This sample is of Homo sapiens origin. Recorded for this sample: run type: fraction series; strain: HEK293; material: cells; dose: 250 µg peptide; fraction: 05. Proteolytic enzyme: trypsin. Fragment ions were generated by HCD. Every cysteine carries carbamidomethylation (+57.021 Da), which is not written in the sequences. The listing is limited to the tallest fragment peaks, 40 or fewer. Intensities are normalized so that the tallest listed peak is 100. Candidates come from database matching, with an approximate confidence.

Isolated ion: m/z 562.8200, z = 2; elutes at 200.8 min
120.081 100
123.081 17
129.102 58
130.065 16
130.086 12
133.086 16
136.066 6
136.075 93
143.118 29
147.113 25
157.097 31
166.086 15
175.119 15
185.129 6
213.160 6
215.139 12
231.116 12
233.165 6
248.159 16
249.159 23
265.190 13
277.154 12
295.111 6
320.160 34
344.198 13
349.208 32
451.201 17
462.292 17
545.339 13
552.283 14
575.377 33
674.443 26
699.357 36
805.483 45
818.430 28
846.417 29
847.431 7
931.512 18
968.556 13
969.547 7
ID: (carb)-LYMVLITTK
Estimated confidence: very strong
Chemical formula: C52H89N11O14S; Explained intensity: 54%; Cleavages seen: 8 of 8; From protein: Coatomer subunit delta (ARCN1, P48444); Protein positions: 64-72; Organism: Homo sapiens; Neutral mass: 1123.625 Da
Ion assignments:
a1	129.102
y1-NH3	130.086
immonium Y	136.075
y1	147.113
b1	157.097
internal-VL	213.160
internal-IT	215.139
internal-MV	231.116
y2	248.159
internal-YM	295.111
b2	320.160
internal-MVL	344.198
y3	349.208
b3	451.201
y4	462.292
y5	575.377
y6	674.443
y7	805.483
y8	968.556